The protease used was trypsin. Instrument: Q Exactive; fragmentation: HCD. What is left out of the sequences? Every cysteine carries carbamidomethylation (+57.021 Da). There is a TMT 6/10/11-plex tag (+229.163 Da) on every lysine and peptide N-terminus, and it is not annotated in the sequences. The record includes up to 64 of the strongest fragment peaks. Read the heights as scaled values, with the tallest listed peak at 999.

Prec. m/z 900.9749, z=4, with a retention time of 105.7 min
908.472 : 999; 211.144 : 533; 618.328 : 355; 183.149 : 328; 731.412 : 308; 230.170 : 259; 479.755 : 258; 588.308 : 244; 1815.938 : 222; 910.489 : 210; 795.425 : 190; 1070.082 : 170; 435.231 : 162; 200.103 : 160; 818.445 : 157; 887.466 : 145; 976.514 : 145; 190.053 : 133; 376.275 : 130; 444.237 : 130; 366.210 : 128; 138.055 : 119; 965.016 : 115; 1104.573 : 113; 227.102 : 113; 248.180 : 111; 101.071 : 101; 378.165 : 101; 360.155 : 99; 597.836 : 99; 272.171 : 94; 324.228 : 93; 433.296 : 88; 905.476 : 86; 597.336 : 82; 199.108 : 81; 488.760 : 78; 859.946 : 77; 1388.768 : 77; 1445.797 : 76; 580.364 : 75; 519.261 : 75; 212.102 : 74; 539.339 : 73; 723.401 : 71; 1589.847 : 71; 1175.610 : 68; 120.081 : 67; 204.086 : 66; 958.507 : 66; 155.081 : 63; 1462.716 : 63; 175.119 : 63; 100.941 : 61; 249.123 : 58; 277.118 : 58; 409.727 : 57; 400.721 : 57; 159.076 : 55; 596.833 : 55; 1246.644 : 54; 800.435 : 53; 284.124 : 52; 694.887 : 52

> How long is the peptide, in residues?
32 amino acid residues.

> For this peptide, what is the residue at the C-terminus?
Residue: arginine (R).

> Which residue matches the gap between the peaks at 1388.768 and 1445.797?
They sit 57.029 apart, and that matches glycine (G) (residue mass 57.021).

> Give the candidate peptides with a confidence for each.
DSSVLSSAQAASEPLLPEGSGPSSSQTATKPR, probability 0.99

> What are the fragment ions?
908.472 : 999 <y16²⁺>; 211.144 : 533 <internal PL>; 618.328 : 355 <b4>; 183.149 : 328 <internal PL-CO>; 731.412 : 308 <b5>; 230.170 : 259 <intact tag>; 479.755 : 258 <?>; 588.308 : 244 <?>; 1815.938 : 222 <y16>; 910.489 : 210 <?>; 795.425 : 190 <y14²⁺>; 1070.082 : 170 <y19²⁺>; 435.231 : 162 <?>; 200.103 : 160 <internal AQ>; 818.445 : 157 <b6>; 887.466 : 145 <b7-H2O>; 976.514 : 145 <b8>; 190.053 : 133 <?>; 376.275 : 130 <?>; 444.237 : 130 <?>; 366.210 : 128 <?>; 138.055 : 119 <?>; 965.016 : 115 <y17²⁺>; 1104.573 : 113 <b9>; 227.102 : 113 <internal EP>; 248.180 : 111 <?>; 101.071 : 101 <Q immonium>; 378.165 : 101 <?>; 360.155 : 99 <?>; 597.836 : 99 <?>; 272.171 : 94 <y2>; 324.228 : 93 <internal PLL>; 433.296 : 88 <?>; 905.476 : 86 <b7>; 597.336 : 82 <?>; 199.108 : 81 <internal EP-CO>; 488.760 : 78 <?>; 859.946 : 77 <y15²⁺>; 1388.768 : 77 <y11>; 1445.797 : 76 <y12>; 580.364 : 75 <?>; 519.261 : 75 <b3>; 212.102 : 74 <?>; 539.339 : 73 <?>; 723.401 : 71 <y12²⁺>; 1589.847 : 71 <y14>; 1175.610 : 68 <b10>; 120.081 : 67 <?>; 204.086 : 66 <?>; 958.507 : 66 <b8-H2O>; 155.081 : 63 <internal GP>; 1462.716 : 63 <b13>; 175.119 : 63 <y1>; 100.941 : 61 <?>; 249.123 : 58 <?>; 277.118 : 58 <?>; 409.727 : 57 <?>; 400.721 : 57 <?>; 159.076 : 55 <internal SA>; 596.833 : 55 <?>; 1246.644 : 54 <b11>; 800.435 : 53 <b6-H2O>; 284.124 : 52 <internal PEG>; 694.887 : 52 <y11²⁺>

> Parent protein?
Zinc finger CCCH domain-containing protein 11A (Zc3h11a, Q6NZF1), residues 706 to 737.

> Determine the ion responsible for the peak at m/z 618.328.
You are looking at b4 at m/z 618.328, which corresponds to the first 4 residues (DSSV), charge 1+.

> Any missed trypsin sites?
No.

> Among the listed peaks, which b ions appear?
b3, b4, b5, b6, b7, b8, b9, b10, b11 and b13.